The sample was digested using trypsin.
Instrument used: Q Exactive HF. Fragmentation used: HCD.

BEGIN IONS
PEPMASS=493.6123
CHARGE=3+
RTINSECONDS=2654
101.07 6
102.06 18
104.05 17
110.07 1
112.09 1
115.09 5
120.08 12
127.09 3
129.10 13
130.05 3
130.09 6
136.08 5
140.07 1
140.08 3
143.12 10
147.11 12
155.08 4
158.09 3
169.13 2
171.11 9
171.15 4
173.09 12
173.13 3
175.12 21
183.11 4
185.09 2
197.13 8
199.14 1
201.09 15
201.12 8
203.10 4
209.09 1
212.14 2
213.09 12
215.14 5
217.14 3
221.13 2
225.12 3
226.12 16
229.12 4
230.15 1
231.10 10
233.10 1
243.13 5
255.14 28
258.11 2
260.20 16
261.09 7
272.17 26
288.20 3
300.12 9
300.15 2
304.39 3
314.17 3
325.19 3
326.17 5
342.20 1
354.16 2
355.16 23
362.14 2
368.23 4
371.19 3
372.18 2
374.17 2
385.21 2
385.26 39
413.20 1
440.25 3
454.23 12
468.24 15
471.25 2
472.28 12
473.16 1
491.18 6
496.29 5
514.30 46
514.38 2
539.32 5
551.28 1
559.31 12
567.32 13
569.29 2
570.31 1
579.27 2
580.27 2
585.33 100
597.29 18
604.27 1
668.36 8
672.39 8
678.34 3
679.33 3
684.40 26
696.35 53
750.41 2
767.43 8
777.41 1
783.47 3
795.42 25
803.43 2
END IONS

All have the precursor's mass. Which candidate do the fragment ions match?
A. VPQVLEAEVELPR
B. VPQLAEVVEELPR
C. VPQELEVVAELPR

VPQELEVVAELPR (C). In terms of matched b and y ions, the counts are 6 for A, 6 for B and 13 for C.

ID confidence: firm
What each peak is:
101.07  Imm-Q
102.06  Imm-E
112.09  Imm-R-NH3
143.12  int VA-CO
158.09  y1-NH3
169.13  a2
171.11  int VA
171.15  int VV-CO
173.09  int AE-CO
175.12  y1
197.13  b2
199.14  int VV
201.09  int AE
201.12  int EV-CO
215.14  int EL-CO
225.12  int EL-H2O
226.12  int PQ
229.12  int EV
243.13  int EL
255.14  y2-NH3
258.11  int QE
272.17  y2
300.15  int VAE
314.17  int AEL
325.19  b3
342.20  int LEV
355.16  int PQE
368.23  y3-NH3
371.19  int QEL
385.26  y3
454.23  b4
468.24  int PQEL
471.25  int ELEV
496.29  y4-H2O
514.30  y4
539.32  a5
567.32  b5
585.33  y5
597.29  int PQELE
668.36  a6
678.34  b6-H2O
679.33  b6-NH3
684.40  y6
696.35  b6
767.43  a7
777.41  b7-H2O
783.47  y7
795.42  b7